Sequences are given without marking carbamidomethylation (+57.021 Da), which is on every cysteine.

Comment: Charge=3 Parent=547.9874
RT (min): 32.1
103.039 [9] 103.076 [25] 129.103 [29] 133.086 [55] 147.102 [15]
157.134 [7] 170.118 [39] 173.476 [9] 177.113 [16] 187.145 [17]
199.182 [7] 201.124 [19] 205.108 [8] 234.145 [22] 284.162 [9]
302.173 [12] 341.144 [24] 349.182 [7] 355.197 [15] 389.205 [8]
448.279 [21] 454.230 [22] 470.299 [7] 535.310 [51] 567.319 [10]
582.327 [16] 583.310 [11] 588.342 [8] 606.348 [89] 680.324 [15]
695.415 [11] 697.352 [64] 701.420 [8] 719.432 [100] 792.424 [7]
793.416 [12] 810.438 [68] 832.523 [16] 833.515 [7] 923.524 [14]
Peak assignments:
m/z 234.145: y2 +SK
m/z 448.279: y3 +K(+86.04)
m/z 535.310: y4 +S
m/z 606.348: y5 +A
m/z 719.432: y6 +L
m/z 832.523: y7 +L
m/z 583.310: b5
m/z 697.352: b6 +N
m/z 349.182: b6++
m/z 810.438: b7 +L
m/z 923.524: b8 +L
m/z 129.103: y1-H2O
m/z 588.342: y5-H2O
m/z 701.420: y6-H2O
m/z 680.324: b6-NH3
m/z 792.424: b7-H2O
m/z 793.416: b7-NH3
m/z 201.124: a2
m/z 284.162: internal-SK(+86.04)-H2O
m/z 302.173: internal-SK(+86.04)
m/z 341.144: internal-PEN
m/z 355.197: internal-KPE
m/z 389.205: internal-SK(+86.04)S
m/z 454.230: internal-PENL
m/z 567.319: internal-PENLL
Leading candidate: DLKPENLLLASK(+86.04)SK
P(correct): 90%
Next best: none in contention
PTMs: hydroxyisobutyrylation on K12; Bonds covered: 8 of 13; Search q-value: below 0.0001; Residues the ladder does not order: D1-E5, S13-K14

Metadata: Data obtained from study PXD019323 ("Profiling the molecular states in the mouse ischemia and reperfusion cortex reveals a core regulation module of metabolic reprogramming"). The sample was prepared from Mus musculus. Digestion: trypsin. These are HCD spectra acquired on Q Exactive Plus.